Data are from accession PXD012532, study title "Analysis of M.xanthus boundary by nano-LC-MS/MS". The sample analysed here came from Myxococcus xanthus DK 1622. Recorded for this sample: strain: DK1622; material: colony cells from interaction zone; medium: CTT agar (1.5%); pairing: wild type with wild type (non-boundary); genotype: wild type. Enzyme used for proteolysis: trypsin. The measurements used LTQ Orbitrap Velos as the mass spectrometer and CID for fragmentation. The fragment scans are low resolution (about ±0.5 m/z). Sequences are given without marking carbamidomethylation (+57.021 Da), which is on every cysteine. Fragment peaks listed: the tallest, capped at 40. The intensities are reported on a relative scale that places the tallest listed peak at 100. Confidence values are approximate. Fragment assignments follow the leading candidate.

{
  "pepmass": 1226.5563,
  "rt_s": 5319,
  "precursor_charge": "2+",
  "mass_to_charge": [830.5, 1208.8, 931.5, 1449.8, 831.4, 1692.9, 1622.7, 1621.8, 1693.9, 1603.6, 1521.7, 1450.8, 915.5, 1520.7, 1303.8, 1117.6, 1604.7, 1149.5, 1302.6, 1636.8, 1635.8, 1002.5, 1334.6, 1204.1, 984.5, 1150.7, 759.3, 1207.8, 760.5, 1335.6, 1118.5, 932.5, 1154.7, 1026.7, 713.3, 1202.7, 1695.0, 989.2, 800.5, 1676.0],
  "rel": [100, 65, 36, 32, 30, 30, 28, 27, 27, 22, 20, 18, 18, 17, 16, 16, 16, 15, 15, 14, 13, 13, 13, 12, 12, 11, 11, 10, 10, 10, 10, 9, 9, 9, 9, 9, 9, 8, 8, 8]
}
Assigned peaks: 759.3 -> b7, 830.5 -> y8, 831.4 -> y8 isotope, 915.5 -> y17(2+), 931.5 -> y9, 932.5 -> y9 isotope, 984.5 -> b10-H2O, 989.2 -> y18(2+), 1002.5 -> b10, 1117.6 -> y10, 1118.5 -> y10 isotope, 1149.5 -> b11, 1150.7 -> b11 isotope, 1302.6 -> y12, 1334.6 -> b13, 1335.6 -> b13 isotope, 1449.8 -> y13, 1450.8 -> y13 isotope, 1520.7 -> b14, 1621.8 -> b15, 1622.7 -> b15 isotope, 1635.8 -> y15, 1636.8 -> y15 isotope, 1692.9 -> y16, 1693.9 -> y16 isotope
Ranked matches:
1. SGSNEFHGSVFANWTPGTLEGTR with an M+1 precursor | 0.45
2. SGSNEFHGSVFAN[+0.9840]WTPGTLEGTR | 0.40
A deamidated peptide is hard to tell from a heavier isotope of the unmodified one.
Precursor neutral mass: 2451.098 Da (M+1 peak)